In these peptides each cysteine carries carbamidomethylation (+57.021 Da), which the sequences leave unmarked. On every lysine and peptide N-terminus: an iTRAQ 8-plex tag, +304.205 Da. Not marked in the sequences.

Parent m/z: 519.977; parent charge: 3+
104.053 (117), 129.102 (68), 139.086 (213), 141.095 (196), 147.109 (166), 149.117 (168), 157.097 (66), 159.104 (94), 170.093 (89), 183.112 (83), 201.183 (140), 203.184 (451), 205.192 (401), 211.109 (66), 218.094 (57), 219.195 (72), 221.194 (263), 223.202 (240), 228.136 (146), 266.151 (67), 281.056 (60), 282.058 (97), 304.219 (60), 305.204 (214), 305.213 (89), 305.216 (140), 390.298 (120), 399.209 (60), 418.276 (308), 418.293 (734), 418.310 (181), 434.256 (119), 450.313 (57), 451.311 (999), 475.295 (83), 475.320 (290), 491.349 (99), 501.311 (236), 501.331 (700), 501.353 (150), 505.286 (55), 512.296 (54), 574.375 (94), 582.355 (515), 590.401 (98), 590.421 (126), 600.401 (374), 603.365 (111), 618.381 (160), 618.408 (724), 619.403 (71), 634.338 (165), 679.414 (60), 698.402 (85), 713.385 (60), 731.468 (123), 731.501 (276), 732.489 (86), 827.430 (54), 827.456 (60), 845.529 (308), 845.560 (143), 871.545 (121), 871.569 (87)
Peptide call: LTVLNMMK
Reliability: 99%
Chemical formula: C55[13C]14H124N16[15N]2O17S2
Theoretical neutral mass: 1556.9244 Da
Intensity explained: 43%
Bonds covered: 6 of 7
From protein: Titin (TTN, A0ABI8A553)
Position in protein: 2580-2587
Species: Felis catus
Fragment assignments: 451.311: y(1), 582.355: y(2), 713.385: y(3), 827.430: y(4), 418.293: b(1), 618.408: b(3), 731.501: b(4), 845.529: b(5), 501.331: b(2)-H2O, 600.401: b(3)-H2O, 390.298: a(1), 491.349: a(2), 590.421: a(3), 104.053: immonium M

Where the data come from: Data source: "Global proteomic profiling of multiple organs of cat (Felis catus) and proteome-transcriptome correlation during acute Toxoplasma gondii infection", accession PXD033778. The analysed material came from Felis catus. The enzyme used for digestion was trypsin. The measurements were made on TripleTOF 5600.